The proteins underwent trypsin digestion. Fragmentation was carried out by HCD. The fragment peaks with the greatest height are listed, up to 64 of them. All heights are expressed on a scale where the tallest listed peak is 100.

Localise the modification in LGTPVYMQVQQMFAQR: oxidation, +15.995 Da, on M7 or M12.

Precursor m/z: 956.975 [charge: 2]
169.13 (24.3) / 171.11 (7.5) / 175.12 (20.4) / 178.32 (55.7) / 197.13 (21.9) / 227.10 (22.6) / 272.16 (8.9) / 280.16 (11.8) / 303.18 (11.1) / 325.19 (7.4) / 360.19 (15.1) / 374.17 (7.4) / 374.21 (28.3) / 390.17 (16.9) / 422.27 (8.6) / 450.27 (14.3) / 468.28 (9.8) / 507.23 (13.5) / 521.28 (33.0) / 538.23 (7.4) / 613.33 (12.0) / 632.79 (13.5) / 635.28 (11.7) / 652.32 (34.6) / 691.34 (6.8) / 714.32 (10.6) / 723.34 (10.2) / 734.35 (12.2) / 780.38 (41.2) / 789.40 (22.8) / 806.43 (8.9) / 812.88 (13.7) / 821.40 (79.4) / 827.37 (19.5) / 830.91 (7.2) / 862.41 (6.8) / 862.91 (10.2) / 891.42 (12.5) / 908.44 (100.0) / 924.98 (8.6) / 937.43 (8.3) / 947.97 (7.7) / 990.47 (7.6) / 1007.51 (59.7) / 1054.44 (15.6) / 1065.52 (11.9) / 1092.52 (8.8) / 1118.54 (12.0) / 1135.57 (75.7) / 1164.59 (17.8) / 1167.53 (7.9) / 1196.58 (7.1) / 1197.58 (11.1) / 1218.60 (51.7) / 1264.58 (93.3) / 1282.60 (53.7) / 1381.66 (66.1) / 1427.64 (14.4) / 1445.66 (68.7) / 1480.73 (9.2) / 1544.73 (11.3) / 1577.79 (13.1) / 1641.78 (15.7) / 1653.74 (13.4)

So it is M7: LGTPVYM(+15.99)QVQQMFAQR. y7+ at 908.44, y8+ at 1007.51 and y9+ at 1135.57: consistent with M7, not with M12.

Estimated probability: 99%
Marked peaks: PV-CO internal at 169.13; b2+ at 171.11; y1+ at 175.12; PV internal at 197.13; b3+ at 272.16; y2+ at 303.18; PVY internal at 360.19; y3+ at 374.21; b5-H2O+ at 450.27; b5+ at 468.28; PVYM(+15.99) internal at 507.23; y4+ at 521.28; VYM(+15.99)Q internal at 538.23; b6-H2O+ at 613.33; PVYM(+15.99)Q internal at 635.28; y5+ at 652.32; y11-CH4SO++ at 691.34; y11++ at 723.34; PVYM(+15.99)QV internal at 734.35; y6+ at 780.38; y13-CH4SO++ at 789.40; y13-NH3++ at 812.88; y13++ at 821.40; y14-H2O++ at 862.91; y7-NH3+ at 891.42; y7+ at 908.44; precursor-H2O++ at 947.97; y8-NH3+ at 990.47; y8+ at 1007.51; y9-NH3+ at 1118.54; y9+ at 1135.57; y10-CH4SO+ at 1218.60; y10+ at 1282.60; y11-CH4SO+ at 1381.66; y11+ at 1445.66; y12-CH4SO+ at 1480.73; y12+ at 1544.73; y13-CH4SO+ at 1577.79; y13+ at 1641.78